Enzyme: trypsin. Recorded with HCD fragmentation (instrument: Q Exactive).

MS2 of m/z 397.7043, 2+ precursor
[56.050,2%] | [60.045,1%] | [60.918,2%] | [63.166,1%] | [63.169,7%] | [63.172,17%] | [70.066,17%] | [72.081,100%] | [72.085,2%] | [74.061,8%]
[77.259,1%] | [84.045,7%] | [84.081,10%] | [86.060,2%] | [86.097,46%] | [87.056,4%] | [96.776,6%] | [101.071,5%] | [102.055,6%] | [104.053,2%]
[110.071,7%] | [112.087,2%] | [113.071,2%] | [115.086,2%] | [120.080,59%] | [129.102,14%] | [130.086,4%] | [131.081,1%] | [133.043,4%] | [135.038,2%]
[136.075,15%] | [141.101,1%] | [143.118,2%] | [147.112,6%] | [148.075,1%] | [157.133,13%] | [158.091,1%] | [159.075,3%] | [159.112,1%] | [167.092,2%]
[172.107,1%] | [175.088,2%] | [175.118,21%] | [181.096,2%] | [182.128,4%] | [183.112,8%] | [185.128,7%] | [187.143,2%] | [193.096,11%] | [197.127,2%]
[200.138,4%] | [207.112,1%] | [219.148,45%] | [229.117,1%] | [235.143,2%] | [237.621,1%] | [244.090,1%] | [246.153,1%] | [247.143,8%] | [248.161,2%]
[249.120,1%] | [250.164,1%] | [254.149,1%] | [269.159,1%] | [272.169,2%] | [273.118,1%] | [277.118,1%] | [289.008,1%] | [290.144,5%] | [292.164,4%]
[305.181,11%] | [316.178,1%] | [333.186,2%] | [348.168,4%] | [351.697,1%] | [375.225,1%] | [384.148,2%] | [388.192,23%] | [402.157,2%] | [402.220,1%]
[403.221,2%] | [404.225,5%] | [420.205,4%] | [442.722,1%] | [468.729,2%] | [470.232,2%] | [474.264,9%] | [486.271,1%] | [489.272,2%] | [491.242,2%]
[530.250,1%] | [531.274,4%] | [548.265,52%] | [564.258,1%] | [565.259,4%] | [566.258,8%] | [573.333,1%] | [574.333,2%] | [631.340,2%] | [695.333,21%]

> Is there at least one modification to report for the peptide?
None to report.

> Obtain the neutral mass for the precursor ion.
In daltons, 793.394, from (m/z − 1.00728) × 2.

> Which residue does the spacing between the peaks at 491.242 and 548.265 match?
Observed 57.023, residue mass 57.021, matched to glycine (G).

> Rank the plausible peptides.
VFGADGTK
Match confidence: 99%

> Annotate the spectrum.
72.081: V immonium
74.061: T immonium
84.081: K-NH3 immonium
120.080: F immonium
129.102: y1-H2O+
130.086: y1-NH3+
131.081: internal-GT-CO
147.112: y1+
159.075: internal-GT
219.148: a2+
244.090: internal-GAD
247.143: b2+
248.161: y2+
305.181: y3+
348.168: y7++
420.205: y4+
491.242: y5+
530.250: y6-H2O+
548.265: y6+
695.333: y7+

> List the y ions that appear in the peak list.
y1, y2, y3, y4, y5, y6 and y7.

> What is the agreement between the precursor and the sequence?
That is an error of -3.7 ppm, since the calculated m/z is 397.7058.